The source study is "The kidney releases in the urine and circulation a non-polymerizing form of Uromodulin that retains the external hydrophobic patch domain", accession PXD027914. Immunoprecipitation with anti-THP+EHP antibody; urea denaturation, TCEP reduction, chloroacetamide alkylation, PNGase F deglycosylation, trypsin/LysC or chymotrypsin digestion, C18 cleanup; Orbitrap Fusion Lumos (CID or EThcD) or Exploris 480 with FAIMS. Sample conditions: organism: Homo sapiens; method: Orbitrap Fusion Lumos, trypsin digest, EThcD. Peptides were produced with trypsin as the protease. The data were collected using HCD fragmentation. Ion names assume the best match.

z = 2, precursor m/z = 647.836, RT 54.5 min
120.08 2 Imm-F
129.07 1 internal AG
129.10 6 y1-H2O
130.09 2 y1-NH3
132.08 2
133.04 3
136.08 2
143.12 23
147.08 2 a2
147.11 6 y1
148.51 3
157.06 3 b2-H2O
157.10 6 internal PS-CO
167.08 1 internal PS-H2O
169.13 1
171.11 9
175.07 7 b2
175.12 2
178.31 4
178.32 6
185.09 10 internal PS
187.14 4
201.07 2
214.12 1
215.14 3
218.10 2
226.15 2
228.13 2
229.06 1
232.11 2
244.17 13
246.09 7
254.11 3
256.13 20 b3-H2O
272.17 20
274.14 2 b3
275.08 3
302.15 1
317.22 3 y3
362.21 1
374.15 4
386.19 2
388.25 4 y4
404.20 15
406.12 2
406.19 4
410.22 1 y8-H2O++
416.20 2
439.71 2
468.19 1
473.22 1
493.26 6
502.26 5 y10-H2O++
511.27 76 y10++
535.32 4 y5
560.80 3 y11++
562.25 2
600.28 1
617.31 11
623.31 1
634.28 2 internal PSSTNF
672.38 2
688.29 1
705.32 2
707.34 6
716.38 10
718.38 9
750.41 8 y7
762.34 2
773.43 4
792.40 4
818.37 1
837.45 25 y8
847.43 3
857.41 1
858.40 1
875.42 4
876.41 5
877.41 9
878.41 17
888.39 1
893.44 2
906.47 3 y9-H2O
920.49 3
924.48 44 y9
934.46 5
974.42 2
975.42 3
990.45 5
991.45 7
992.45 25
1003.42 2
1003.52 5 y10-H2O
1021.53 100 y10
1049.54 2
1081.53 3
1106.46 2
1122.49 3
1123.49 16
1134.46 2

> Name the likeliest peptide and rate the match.
1. SSVPSSTNFAGLK: confident, 99%
Probable second peptide in the scan: GIMNC[Carbamidomethyl]VNVC[Carbamidomethyl]PK (2+, m/z 646.30): b2 171.11, y2 244.17, b3 302.15, y3 404.20, b4 416.20, y5 617.31, y6 716.38, y7 876.41, y8 990.45